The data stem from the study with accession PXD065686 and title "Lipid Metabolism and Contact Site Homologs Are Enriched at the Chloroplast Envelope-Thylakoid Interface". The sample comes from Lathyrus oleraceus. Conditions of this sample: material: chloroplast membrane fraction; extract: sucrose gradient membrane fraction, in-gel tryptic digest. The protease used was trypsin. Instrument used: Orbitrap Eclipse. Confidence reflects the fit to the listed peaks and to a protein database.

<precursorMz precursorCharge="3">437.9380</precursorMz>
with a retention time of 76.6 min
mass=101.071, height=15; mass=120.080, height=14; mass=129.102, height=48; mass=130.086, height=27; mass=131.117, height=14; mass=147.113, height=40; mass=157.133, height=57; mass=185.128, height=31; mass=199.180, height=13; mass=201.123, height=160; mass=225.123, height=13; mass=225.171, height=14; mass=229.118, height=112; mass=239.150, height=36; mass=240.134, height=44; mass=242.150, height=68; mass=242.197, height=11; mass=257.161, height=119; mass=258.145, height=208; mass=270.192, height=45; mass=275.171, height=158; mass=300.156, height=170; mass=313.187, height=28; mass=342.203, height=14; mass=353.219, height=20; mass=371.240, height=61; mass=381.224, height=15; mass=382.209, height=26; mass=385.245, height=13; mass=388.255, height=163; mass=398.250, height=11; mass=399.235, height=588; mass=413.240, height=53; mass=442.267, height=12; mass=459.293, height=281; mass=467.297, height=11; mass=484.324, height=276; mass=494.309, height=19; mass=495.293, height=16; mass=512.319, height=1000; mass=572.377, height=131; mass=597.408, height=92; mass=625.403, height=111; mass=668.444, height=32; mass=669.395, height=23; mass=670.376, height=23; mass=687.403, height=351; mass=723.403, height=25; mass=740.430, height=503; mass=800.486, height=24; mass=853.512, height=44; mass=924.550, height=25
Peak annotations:
  101.071 imm Q
  129.102 y_1-H2O+
  130.086 y_1-NH3+
  147.113 y_1+
  157.133 internal LA-CO
  185.128 internal LA
  201.123 internal ID-CO
  229.118 internal ID
  242.150 internal IQ
  242.197 a_2+
  257.161 y_2-H2O+
  258.145 y_2-NH3+
  270.192 b_2+
  275.171 y_2+
  300.156 internal DLA
  313.187 internal AIQ
  342.203 internal LID
  371.240 a_3+
  381.224 b_3-H2O+
  382.209 b_3-NH3+
  388.255 y_3+
  399.235 b_3+
  413.240 internal IDLA
  442.267 y_4-NH3+
  459.293 y_4+
  484.324 a_4+
  494.309 b_4-H2O+
  495.293 b_4-NH3+
  512.319 b_4+
  572.377 y_5+
  597.408 a_5+
  625.403 b_5+
  669.395 y_6-H2O+
  670.376 y_6-NH3+
  687.403 y_6+
  723.403 b_6-NH3+
  740.430 b_6+
  800.486 y_7+
  853.512 b_7+
  924.550 b_8+
Candidate: RLELIDLAIQK
Estimated confidence: 99%
Modified residues: none
Molecular formula: C59H106N16O17
Theoretical neutral mass: 1310.7922 Da
Matched intensity: 96%
Bonds covered: 9 of 10
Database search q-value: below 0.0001